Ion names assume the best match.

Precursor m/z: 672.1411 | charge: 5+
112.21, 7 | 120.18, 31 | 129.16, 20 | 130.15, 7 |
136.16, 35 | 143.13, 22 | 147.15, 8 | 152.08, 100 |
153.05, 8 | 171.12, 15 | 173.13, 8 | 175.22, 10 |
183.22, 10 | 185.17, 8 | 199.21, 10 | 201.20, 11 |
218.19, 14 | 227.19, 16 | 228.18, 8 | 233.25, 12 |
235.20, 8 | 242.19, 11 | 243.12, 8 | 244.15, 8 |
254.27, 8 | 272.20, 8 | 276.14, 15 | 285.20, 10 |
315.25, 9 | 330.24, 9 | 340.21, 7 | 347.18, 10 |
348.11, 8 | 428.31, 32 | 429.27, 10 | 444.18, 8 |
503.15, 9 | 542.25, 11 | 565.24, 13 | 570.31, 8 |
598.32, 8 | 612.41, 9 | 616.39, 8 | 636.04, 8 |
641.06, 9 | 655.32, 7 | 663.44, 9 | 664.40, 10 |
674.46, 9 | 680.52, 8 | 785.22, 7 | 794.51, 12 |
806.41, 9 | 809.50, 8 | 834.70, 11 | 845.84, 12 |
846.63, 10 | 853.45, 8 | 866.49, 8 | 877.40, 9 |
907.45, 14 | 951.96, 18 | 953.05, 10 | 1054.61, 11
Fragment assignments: 147.15 [y1 +K] | 218.19 [y2 +A] | 428.31 [y4 +PL] | 612.41 [y6 +AL] | 853.45 [y9 +GPS] | 664.40 [y13++] | 845.84 [y16++ +PEH] | 951.96 [y18++ +PD] | 785.22 [y22+++] | 276.14 [b3 +AGM[Oxidation]] | 347.18 [b4 +A] | 503.15 [b6 +VG] | 616.39 [b7 +L] | 201.20 [y2-NH3] | 598.32 [b7-H2O] | 129.16 [b2 or y1-H2O] | 120.18 [imm. F] | 429.27 [y4 iso1]
Candidates: {"AGM[Oxidation]AVGLAGLFIEAHPDPEHAKC[Carbamidomethyl]DGPSALPLAK": 0.99}
Mods: oxidation on M3 and carbamidomethylation on C23 | Monoisotopic mass: 3355.6693 Da | Precursor mass error: -0.1 ppm | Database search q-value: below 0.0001 | Protein match: 2-dehydro-3-deoxyphosphooctonate aldolase (kdsA, Q8XDE7) | Taxon: Escherichia coli | Precursor neutral mass: 3355.669 Da | Residues whose order the peaks leave open: A1-M3, V5-G6, A8-F11, I12-H15, P16-D17, P18-H20, A21-D24, G25-S27, A28-L29, P30-L31

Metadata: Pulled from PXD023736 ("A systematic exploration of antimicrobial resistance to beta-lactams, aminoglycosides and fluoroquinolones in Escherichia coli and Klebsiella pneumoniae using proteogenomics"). Sample species: Escherichia coli. Recorded for this sample: material: cell pellet; medium: Mueller-Hinton II broth; time: overnight culture. Peptides were produced with trypsin as the protease. Instrument used: Orbitrap Fusion Lumos. Fragmentation used: HCD. The fragment scans are low resolution (about ±0.5 m/z).